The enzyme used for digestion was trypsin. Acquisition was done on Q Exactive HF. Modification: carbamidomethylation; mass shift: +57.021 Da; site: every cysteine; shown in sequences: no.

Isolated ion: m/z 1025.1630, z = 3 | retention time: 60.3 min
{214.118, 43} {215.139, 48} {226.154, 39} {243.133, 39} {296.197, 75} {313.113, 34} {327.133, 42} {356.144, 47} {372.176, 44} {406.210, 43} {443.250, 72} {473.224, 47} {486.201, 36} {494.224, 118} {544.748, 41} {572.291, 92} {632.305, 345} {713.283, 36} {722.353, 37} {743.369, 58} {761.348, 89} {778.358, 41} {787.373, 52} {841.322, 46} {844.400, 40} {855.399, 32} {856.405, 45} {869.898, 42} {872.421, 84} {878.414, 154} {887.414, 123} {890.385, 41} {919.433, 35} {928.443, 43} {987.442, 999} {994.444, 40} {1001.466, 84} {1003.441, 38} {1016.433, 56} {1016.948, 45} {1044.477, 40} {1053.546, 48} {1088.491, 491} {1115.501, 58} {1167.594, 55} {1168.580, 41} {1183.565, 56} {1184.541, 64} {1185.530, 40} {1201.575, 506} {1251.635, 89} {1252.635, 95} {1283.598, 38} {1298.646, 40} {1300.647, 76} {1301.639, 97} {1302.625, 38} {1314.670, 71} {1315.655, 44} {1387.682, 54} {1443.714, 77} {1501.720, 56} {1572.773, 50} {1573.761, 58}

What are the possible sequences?
VTLEEPKQQNFEENSVLTPEEPEMQK
Assignment confidence: 0.99

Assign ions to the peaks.
987.442 (y8), 1201.575 (y10), 1088.491 (y9), 632.305 (y5), 878.414 (b15-H2O²⁺), 887.414 (b15²⁺), 494.224 (y8²⁺), 572.291 (b5), 761.348 (y6), 1443.714 (b12), 1300.647 (y11), 296.197 (b3-H2O), 443.250 (b4), 1314.670 (b11), 1184.541 (y10-NH3), 1183.565 (y10-H2O), 1501.720 (y13), 1167.594 (b10), 1387.682 (y12), 215.139 (int(TL)), 1053.546 (b9), 473.224 (int(TLEE)), 356.144 (int(EEP)), 372.176 (y6-H2O²⁺), 928.443 (b16-NH3²⁺), 406.210 (y3), 890.385 (y7), 544.748 (y9²⁺), 778.358 (b13-NH3²⁺), 226.154 (int(PK)), 243.133 (int(LE)), 1283.598 (y11-NH3), 722.353 (b12²⁺), 713.283 (int(PEEPEM)), 486.201 (int(PEMQ))

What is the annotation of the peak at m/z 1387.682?
m/z 1387.682 is identified as y12, representing the last 12 residues (SVLTPEEPEMQK), charge 1+.

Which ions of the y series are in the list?
y3, y5, y6, y7, y8, y9, y10, y11, y12 and y13.

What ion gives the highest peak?
m/z: 987.442 | Ion: y8 | Description: the last 8 residues (PEEPEMQK), charge 1+